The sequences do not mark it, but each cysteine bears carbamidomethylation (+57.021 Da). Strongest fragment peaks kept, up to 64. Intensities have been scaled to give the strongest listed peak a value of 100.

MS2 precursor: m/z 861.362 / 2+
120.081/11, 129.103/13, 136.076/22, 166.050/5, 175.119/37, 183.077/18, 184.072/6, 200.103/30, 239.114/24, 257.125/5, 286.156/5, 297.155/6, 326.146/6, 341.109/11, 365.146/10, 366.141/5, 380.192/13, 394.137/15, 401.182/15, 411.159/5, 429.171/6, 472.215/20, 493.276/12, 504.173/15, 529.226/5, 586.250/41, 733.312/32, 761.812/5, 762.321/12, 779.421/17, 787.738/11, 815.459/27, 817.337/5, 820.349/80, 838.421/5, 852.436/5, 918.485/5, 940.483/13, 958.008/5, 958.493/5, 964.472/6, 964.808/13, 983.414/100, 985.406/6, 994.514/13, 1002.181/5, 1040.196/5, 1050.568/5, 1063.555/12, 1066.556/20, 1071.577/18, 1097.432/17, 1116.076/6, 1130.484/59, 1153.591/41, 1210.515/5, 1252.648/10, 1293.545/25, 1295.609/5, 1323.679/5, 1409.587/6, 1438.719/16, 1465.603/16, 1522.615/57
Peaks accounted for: y1 +R at 175.12 | y4 +GCH at 529.23 | y5 +G at 586.25 | y6 +F at 733.31 | y7 +S at 820.35 | y8 +Y at 983.41 | y9 +F at 1130.48 | y10 +Y at 1293.55 | y12 +GD at 1465.60 | y13 +G at 1522.62 | y13^2 at 761.81 | b2 +AQ at 200.10 | b3 +G at 257.13 | b5 +GD at 429.17 | b2-NH3 at 183.08 | b3-H2O at 239.11 | b5-H2O at 411.16 | immonium F at 120.08 | immonium Y at 136.08
Best hit: AQGGDYFYSFGGCHR
ID confidence: near certain, 99%
Formula: C76H100N22O23S
Monoisotopic mass: 1720.7052 Da
Share of listed intensity explained: 55%
Source protein: Sulfiredoxin-1 (SRXN1, Q9BYN0)
Protein positions: 87-101
Neutral mass: 1720.709 Da

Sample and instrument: Species of origin: Homo sapiens. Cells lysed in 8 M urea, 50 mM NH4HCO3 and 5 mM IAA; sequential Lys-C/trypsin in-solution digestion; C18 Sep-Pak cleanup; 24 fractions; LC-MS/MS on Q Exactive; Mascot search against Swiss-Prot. Conditions of this sample: run type: fraction series; strain: MHCC97H; material: cells; health: hepatocellular carcinoma; method: Q Exactive, data-dependent LC-MS/MS; fraction: fraction 7. Fragment ions were generated by HCD.